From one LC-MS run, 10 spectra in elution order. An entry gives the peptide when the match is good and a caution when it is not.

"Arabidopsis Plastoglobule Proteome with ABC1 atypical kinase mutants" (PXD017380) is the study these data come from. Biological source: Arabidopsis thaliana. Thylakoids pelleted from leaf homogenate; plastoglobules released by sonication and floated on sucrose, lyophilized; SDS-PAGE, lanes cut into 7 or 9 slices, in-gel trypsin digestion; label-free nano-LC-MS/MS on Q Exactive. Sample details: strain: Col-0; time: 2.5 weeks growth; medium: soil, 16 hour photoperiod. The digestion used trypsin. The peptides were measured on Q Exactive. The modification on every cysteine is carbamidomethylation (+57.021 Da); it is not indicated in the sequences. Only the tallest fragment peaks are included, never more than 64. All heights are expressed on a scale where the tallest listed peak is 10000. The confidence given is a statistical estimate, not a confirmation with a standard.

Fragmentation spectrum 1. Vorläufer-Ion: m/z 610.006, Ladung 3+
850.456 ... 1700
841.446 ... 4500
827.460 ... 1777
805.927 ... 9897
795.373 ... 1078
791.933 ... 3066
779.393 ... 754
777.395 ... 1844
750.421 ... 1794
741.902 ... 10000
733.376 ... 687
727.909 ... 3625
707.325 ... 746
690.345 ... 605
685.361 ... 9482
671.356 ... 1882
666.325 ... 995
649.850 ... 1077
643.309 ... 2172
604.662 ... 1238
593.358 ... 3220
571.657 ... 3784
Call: DREIELRAEVSAIQAK
Confidence in the match: fairly high, 90%
Backbone bonds with an ion: 6 of 15
Source protein: Chaperone protein ClpC1, chloroplastic (CLPC1, Q9FI56)
Taxon: Arabidopsis thaliana
Fragment ions: 593.358 [y11²⁺]; 643.309 [b5]; 649.850 [b11²⁺]; 685.361 [b12²⁺]; 733.376 [b13-NH3²⁺]; 741.902 [b13²⁺]; 805.927 [b14²⁺]; 827.460 [y8-H2O]; 841.446 [b15²⁺]

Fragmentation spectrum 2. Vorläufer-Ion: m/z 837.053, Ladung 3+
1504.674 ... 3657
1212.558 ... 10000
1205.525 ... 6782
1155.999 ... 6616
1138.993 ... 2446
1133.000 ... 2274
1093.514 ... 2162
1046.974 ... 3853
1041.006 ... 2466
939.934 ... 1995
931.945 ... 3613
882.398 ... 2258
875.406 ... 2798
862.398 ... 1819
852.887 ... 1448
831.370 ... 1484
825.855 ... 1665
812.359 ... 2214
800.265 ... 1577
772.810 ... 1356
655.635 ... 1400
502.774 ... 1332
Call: unassigned

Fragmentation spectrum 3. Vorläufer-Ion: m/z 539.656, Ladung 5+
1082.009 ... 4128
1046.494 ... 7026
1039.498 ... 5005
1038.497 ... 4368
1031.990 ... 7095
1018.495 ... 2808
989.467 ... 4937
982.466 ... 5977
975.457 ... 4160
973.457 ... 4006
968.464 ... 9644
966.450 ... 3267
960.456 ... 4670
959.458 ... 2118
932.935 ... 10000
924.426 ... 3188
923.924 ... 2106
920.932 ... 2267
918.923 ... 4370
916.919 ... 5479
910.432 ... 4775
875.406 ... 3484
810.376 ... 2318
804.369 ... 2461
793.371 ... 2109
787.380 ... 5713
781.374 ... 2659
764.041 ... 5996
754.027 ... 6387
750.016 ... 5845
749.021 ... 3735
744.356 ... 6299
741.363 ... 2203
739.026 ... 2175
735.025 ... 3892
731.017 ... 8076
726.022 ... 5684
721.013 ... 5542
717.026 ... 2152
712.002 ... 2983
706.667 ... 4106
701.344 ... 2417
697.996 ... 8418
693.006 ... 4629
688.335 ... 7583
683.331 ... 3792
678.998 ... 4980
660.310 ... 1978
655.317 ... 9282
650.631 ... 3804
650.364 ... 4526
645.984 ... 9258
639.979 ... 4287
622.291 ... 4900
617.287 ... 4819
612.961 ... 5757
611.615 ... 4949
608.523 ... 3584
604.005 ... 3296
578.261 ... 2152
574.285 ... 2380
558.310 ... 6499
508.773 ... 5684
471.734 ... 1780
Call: no reliable match

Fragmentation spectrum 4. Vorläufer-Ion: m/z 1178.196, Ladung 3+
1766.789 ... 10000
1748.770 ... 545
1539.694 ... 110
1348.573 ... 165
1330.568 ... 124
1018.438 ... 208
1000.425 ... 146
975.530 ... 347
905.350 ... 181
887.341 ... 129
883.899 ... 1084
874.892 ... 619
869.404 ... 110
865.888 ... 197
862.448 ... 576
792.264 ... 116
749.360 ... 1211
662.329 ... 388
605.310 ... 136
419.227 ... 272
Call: [Acetyl]-MIFKEEVS[Phospho]KEDVECVETLLMMSNSKPT[Phospho]R
Confidence in the match: very low, 10%
Runners-up: [Acetyl]-MIFKEEVS[Phospho]KEDVECVETLLMMSNS[Phospho]KPTR [very low, 10%]; [Acetyl]-MIFKEEVS[Phospho]KEDVECVETLLMMS[Phospho]NSKPTR [very low, 5%]; [Acetyl]-MIFKEEVSKEDVECVET[Phospho]LLMMSNSKPT[Phospho]R [very low, 5%]
These differ only in where the modification sits.
Fragment ions, taking the likeliest candidate: 869.404 [y7]; 874.892 [b14-H3PO4²⁺]; 1000.425 [y8]; 1348.573 [y22-NH3²⁺]; 1539.694 [b12-H2O]; 1748.770 [b14-H3PO4]; 1766.789 [precursor²⁺]

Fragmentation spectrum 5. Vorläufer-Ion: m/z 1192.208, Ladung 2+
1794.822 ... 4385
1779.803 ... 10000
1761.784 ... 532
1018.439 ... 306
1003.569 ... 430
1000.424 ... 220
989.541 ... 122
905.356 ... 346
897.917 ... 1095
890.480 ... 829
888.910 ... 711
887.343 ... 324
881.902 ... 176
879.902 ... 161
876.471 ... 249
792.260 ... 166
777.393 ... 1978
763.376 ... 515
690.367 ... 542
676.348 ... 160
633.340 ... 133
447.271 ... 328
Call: no reliable match

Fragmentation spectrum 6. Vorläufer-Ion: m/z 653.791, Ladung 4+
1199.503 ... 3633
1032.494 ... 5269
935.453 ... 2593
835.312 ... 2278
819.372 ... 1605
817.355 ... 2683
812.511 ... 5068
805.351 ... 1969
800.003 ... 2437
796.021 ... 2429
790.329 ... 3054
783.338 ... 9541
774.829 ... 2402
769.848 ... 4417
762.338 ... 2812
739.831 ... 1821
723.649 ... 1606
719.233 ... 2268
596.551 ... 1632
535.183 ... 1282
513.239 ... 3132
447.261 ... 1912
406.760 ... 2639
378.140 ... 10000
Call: unknown

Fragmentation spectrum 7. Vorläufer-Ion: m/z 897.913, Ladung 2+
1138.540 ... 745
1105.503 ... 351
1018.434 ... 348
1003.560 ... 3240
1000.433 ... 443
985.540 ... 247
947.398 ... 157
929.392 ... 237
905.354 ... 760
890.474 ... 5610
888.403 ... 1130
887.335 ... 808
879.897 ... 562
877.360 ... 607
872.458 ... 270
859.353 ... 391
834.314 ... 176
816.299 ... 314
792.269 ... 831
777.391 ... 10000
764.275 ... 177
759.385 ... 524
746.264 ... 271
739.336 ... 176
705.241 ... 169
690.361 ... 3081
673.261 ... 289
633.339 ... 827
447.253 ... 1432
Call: no confident match

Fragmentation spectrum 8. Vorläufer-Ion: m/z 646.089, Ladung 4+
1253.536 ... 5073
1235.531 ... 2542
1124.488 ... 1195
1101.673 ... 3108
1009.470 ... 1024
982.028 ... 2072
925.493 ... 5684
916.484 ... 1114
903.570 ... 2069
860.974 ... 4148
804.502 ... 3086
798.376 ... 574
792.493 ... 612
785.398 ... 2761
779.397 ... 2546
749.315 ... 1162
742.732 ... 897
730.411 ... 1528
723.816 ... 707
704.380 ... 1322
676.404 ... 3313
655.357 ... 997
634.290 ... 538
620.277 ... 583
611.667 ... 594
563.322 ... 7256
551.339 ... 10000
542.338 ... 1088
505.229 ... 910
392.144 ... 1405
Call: NIEDFLENFKDDPTVKIPGVYK
Confidence in the match: fairly high, 90%
Backbone bonds with an ion: 10 of 21
Fragment ions: 392.144 [internal EDF]; 505.229 [internal IEDF]; 542.338 [y10-H2O²⁺]; 551.339 [y10²⁺]; 563.322 [y5]; 676.404 [y6]; 730.411 [y13²⁺]; 785.398 [y20³⁺]; 804.502 [y7]; 860.974 [y15²⁺]; 903.570 [y8]; 916.484 [y16-H2O²⁺]; 925.493 [y16²⁺]; 982.028 [y17²⁺]; 1101.673 [y10]

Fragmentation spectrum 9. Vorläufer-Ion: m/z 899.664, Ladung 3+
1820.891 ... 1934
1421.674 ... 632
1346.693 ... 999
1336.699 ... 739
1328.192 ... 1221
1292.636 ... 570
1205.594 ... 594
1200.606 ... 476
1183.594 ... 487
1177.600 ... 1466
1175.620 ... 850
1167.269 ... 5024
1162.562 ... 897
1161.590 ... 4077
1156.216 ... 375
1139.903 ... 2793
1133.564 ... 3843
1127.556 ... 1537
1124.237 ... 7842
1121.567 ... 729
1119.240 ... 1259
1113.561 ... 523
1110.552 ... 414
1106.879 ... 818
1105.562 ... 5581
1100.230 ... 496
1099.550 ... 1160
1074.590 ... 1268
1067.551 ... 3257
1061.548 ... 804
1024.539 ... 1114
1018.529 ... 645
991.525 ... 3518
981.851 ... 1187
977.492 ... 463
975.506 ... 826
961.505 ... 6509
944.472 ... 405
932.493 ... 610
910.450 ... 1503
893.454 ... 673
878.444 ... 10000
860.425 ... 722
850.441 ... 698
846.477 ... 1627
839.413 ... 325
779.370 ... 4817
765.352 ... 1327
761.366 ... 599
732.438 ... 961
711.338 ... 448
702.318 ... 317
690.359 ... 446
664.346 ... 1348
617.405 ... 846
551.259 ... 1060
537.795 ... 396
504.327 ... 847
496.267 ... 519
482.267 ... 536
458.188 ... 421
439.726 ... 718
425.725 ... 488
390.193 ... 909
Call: not identified

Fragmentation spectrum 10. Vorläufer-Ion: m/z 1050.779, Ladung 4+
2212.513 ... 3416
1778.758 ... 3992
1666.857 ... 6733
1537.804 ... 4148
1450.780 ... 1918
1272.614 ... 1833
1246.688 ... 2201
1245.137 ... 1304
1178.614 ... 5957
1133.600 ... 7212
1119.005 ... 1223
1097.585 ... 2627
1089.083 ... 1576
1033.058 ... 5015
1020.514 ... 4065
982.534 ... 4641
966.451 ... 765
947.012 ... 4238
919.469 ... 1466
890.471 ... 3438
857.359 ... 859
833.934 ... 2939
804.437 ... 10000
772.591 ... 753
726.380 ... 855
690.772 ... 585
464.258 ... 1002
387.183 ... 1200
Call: IASDPEDESVKETAQLMYQTALIESGFILTDPKDFAAR
Confidence in the match: low, 45%
Runners-up: IASDPEDESVKETAQLMYQTALIESGFLLTDPKDFAAR [low, 45%]
The sequence fits with Ile and with Leu.
Fragment ions, taking the likeliest candidate: 387.183 [b4]; 464.258 [y4]; 804.437 [y7]; 833.934 [y15²⁺]; 857.359 [b8]; 890.471 [y16²⁺]; 919.469 [y8]; 947.012 [y17²⁺]; 982.534 [y18²⁺]; 1020.514 [y9]; 1033.058 [y19²⁺]; 1119.005 [b20²⁺]; 1133.600 [y10]; 1178.614 [y21²⁺]; 1246.688 [y11]; 1450.780 [y13]; 1537.804 [y14]; 1666.857 [y15]